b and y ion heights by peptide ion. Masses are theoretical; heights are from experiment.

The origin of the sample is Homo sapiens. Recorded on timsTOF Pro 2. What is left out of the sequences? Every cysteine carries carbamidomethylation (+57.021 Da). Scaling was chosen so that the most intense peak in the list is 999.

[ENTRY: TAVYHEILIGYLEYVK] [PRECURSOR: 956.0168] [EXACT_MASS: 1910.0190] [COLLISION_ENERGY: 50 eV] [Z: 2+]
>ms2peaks
246.1812: 583 (y2); 435.2238: 299 (b4)
538.2872: 503 (y4); 572.2827: 787 (b5)
651.3712: 460 (y5); 701.3253: 707 (b6)
814.4094: 999 (b7); 814.4345: 474 (y6)
871.4560: 554 (y7); 927.4935: 700 (b8)
984.5400: 678 (y8); 1040.5775: 372 (b9)
1097.5990: 489 (b10); 1097.6241: 642 (y9)
1210.7081: 284 (y10); 1260.6624: 335 (b11)
1339.7507: 277 (y11); 1373.7463: 452 (b12)
1476.8097: 233 (y12); 1502.7889: 744 (b13)
1665.8523: 321 (b14)
$$$$

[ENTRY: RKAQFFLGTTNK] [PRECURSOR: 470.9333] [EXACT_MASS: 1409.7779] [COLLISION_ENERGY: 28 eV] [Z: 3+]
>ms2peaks
261.1557: 654 (y2); 316.1874: 389 (b5^2+)
356.2405: 596 (b3); 362.2034: 80 (y3)
389.7216: 261 (b6^2+); 463.2511: 247 (y4)
464.2504: 156 (y8^2+); 484.2990: 818 (b4)
520.2726: 585 (y5); 631.3674: 999 (b5)
633.3566: 858 (y6); 778.4359: 330 (b6)
780.4250: 222 (y7); 927.4935: 33 (y8)
948.5414: 207 (b8); 1055.5520: 211 (y9)
$$$$

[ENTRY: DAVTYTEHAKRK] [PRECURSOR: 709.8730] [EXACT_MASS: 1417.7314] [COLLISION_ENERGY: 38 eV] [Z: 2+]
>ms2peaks
286.1397: 785 (b3); 387.1874: 785 (b4)
431.3089: 381 (y3); 502.3460: 701 (y4)
550.2507: 69 (b5); 639.4049: 625 (y5)
651.2985: 915 (b6); 768.4475: 397 (y6)
780.3410: 282 (b7); 869.4952: 679 (y7)
917.4000: 907 (b8); 988.4371: 275 (b9)
1032.5585: 717 (y8); 1133.6062: 999 (y9)
$$$$

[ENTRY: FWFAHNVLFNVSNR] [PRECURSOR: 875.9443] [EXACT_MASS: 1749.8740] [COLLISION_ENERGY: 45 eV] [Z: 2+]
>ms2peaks
289.1619: 810 (y2); 334.1550: 818 (b2)
376.1939: 519 (y3); 475.2623: 354 (y4)
481.2234: 787 (b3); 552.2606: 433 (b4)
589.3052: 865 (y5); 689.3195: 991 (b5)
736.3737: 480 (y6); 803.3624: 850 (b6)
849.4577: 732 (y7); 902.4308: 370 (b7)
948.5261: 551 (y8); 1015.5148: 858 (b8)
1062.5691: 574 (y9); 1162.5833: 291 (b9)
1199.6279: 999 (y10); 1270.6650: 645 (y11)
1276.6262: 700 (b10); 1417.7335: 488 (y12)
$$$$